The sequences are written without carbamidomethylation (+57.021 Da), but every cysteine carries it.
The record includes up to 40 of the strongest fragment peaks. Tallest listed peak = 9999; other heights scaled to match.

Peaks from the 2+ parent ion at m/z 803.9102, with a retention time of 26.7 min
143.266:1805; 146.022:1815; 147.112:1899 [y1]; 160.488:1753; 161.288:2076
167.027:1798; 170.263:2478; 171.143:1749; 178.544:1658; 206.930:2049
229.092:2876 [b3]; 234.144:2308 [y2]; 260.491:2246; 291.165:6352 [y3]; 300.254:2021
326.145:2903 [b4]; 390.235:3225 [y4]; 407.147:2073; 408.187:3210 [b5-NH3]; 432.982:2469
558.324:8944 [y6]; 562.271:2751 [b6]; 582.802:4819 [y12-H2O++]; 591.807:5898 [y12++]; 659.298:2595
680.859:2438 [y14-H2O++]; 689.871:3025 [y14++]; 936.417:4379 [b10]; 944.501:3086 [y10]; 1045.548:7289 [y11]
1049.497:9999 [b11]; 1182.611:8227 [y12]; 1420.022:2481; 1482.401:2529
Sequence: GGNPVHTSGELPAVGSK
Confidence in the match: 0.99
Other contenders: nothing close
Modified residues: none; Calculated monoisotopic mass: 1605.8111 Da; Mass error: -3.3 ppm; From protein: Thiol peroxidase (tpx, A5FI25); Location: 7-23; Taxon: Flavobacterium johnsoniae; Peptide ends: one end was not made by the enzyme; Residues the ladder does not order: G1-N3, S8-E10, P12-A13

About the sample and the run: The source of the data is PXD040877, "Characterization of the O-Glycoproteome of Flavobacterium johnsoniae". The sample material stems from Flavobacterium johnsoniae UW101. Experimental condition: strain: UW101; extract: SDS-PAGE gel bands, trypsin digest. The proteins were cleaved with trypsin. The data come from Orbitrap Fusion Lumos.